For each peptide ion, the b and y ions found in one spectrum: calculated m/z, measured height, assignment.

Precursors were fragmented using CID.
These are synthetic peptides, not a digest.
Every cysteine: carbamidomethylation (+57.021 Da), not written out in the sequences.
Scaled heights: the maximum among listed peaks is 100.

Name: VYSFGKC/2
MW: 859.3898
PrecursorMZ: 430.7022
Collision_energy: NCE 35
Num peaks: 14
179.048 3 y1
263.139 41 b2
299.636 1 y5^2
307.143 1 y2
341.682 1 b6^2
350.171 8 b3
364.165 6 y3
381.168 1 y6^2
497.239 2 b4
511.233 9 y4
554.261 1 b5
598.265 100 y5
682.356 4 b6
761.329 4 y6

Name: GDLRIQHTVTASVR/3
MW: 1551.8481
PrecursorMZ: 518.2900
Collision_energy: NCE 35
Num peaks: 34
173.056 1 b2
175.119 1 y1
181.113 1 y3^2
267.156 1 y5^2
274.187 1 y2
278.166 1 b5^2
286.140 1 b3
342.195 1 b6^2
361.219 2 y3
367.214 1 y7^2
410.725 10 b7^2
432.257 4 y4
435.743 3 y8^2
442.241 1 b4
461.249 100 b8^2
499.773 1 y9^2
510.783 6 b9^2
533.304 22 y5
555.325 1 b5
556.315 1 y10^2
561.307 2 b10^2
596.825 1 b11^2
632.373 16 y6
634.365 2 y11^2
640.341 1 b12^2
683.383 4 b6
689.875 1 b13^2
690.907 1 y12^2
733.420 8 y7
748.421 1 y13^2
820.442 3 b7
870.479 1 y8
921.490 1 b8
1020.559 1 b9

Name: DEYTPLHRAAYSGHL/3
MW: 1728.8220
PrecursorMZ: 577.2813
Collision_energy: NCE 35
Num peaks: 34
207.111 1 y4^2
245.077 16 b2
269.161 1 y2
324.161 1 y6^2
326.182 1 y3
408.140 16 b3
413.214 5 y4
437.730 7 y8^2
506.260 10 y9^2
506.746 10 b8^2
509.188 12 b4
542.265 6 b9^2
562.802 9 y10^2
576.278 1 y5
577.783 1 b10^2
611.328 99 y11^2
647.315 4 y6
659.315 3 b11^2
661.852 55 y12^2
702.831 2 b12^2
718.352 3 y7
719.325 2 b6
731.341 6 b13^2
743.383 100 y13^2
799.871 15 b14^2
807.905 2 y14^2
856.384 2 b7
874.453 1 y8
1011.512 1 y9
1012.485 1 b8
1083.522 1 b9
1124.596 1 y10
1154.559 1 b10
1317.622 1 b11

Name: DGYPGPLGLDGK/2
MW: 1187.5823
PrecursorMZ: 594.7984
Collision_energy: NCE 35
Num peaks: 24
173.056 1 b2
204.134 1 y2
319.161 2 y3
336.119 23 b3
350.205 1 y7^2
378.716 1 y8^2
427.243 64 y9^2
432.245 1 y4
433.172 1 b4
489.267 2 y5
490.193 1 b5
508.774 7 y10^2
537.285 1 y11^2
587.246 1 b6
602.351 1 y6
699.404 2 y7
700.330 2 b7
756.425 4 y8
757.352 1 b8
853.478 100 y9
870.436 2 b9
985.463 1 b10
1016.541 1 y10
1042.484 1 b11

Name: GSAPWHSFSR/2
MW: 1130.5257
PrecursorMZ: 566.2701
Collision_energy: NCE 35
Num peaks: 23
175.119 3 y1
216.098 2 b3
262.151 6 y2
313.151 3 b4
317.159 3 y5^2
362.164 2 b7^2
409.219 10 y3
410.198 11 y6^2
458.725 100 y7^2
479.214 6 b9^2
494.243 46 y8^2
496.251 36 y4
499.230 6 b5
537.759 8 y9^2
633.310 25 y5
636.289 13 b6
723.321 6 b7
819.390 8 y6
870.389 8 b8
916.442 26 y7
957.421 6 b9
987.480 10 y8
1074.512 1 y9

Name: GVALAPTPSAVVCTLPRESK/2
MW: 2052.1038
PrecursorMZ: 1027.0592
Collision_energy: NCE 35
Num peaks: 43
341.218 4 b4
363.187 1 y3
412.255 14 b5
509.308 2 b6
519.289 1 y4
610.356 4 b7
616.341 29 y5
630.342 1 y11^2
673.858 1 y12^2
707.409 1 b8
722.385 19 y13^2
729.425 11 y6
772.909 2 y14^2
794.441 2 b9
821.435 60 y15^2
830.473 9 y7
856.954 41 y16^2
865.478 3 b10
910.490 4 b18^2
913.496 22 y17^2
949.014 9 y18^2
954.006 7 b19^2
964.546 7 b11
990.504 25 y8
998.548 13 y19^2
1063.615 2 b12
1089.572 14 y9
1188.641 9 y10
1223.645 2 b13
1259.678 7 y11
1324.693 5 b14
1346.710 3 y12
1437.777 9 b15
1443.762 41 y13
1534.830 1 b16
1544.810 4 y14
1641.863 100 y15
1690.931 1 b17
1712.900 16 y16
1819.974 2 b18
1825.984 1 y17
1897.021 1 y18
1907.005 1 b19

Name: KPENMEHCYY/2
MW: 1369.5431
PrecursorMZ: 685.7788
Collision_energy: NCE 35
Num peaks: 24
226.155 4 b2
345.145 10 y2
355.198 2 b3
386.142 1 y5^2
433.695 10 b7^2
451.662 1 y6^2
469.241 7 b4
505.175 26 y3
508.684 1 y7^2
513.710 66 b8^2
573.205 10 y8^2
595.242 100 b9^2
600.281 5 b5
621.731 14 y9^2
642.234 16 y4
729.324 18 b6
771.277 3 y5
866.383 47 b7
902.317 3 y6
1016.360 9 y7
1026.413 21 b8
1145.403 9 y8
1189.476 1 b9
1242.455 11 y9

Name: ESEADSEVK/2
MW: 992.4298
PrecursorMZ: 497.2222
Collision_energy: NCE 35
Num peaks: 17
147.113 16 y1
217.082 8 b2
246.181 20 y2
289.145 4 y5^2
346.124 9 b3
375.224 27 y3
389.185 16 y7^2
417.162 10 b4
462.256 100 y4
532.189 16 b5
577.283 76 y5
619.221 15 b6
648.320 47 y6
748.263 10 b7
777.362 10 y7
847.332 4 b8
864.395 4 y8